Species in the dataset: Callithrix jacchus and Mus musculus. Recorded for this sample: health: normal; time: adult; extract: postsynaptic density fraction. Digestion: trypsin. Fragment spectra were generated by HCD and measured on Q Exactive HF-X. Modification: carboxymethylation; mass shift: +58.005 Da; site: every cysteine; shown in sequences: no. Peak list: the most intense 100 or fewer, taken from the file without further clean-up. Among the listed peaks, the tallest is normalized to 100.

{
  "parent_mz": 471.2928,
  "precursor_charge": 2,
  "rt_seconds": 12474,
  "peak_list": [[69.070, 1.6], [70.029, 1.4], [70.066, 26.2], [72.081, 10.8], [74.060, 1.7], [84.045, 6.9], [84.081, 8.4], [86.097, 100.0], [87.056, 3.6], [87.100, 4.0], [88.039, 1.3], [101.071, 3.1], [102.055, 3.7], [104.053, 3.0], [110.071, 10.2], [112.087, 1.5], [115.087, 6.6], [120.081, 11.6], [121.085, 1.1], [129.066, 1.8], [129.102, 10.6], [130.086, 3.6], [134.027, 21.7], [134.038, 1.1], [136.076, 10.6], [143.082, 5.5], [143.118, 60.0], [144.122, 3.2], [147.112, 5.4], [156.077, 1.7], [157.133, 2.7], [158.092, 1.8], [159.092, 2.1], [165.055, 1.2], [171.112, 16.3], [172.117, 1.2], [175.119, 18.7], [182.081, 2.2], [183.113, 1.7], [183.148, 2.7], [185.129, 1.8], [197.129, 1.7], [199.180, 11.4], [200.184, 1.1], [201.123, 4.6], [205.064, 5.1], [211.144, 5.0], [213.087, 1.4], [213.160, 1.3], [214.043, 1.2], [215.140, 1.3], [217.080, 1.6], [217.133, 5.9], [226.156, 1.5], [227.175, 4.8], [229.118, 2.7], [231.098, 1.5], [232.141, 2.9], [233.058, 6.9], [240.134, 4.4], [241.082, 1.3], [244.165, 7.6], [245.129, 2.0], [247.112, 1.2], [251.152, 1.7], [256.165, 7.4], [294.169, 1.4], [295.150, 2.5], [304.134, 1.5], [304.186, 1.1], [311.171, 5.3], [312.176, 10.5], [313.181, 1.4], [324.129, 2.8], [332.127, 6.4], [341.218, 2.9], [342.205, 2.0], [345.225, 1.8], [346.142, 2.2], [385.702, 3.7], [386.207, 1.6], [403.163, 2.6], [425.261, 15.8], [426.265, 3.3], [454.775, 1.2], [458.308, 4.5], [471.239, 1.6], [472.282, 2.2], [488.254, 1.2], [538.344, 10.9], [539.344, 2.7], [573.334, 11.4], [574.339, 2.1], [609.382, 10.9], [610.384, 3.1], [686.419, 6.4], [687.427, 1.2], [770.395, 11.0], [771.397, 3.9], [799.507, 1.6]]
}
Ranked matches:
1. AALIDLLGR: 95%
Modifications: none | Calculated mass: 940.5706 Da | Mass error: +0.5 ppm | Bond coverage: 7 of 8 | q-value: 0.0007 | Neutral mass: 940.571 Da | Cleavage: one end was not made by the enzyme | Stretches of unproven order: none
Marked peaks: 86.097 (immonium L/I), 175.119 (y1), 573.334 (y5), 256.165 (b3), 115.087 (a2), 686.419 (y6), 143.082 (b2), 458.308 (y4), 87.100 (immonium L/I isotope), 232.141 (y2), 574.339 (y5 isotope), 342.205 (internal LID), 345.225 (y3), 158.092 (y1-NH3), 799.507 (y7), 112.087 (immonium R-NH3), 88.039 (immonium D), 687.427 (y6 isotope)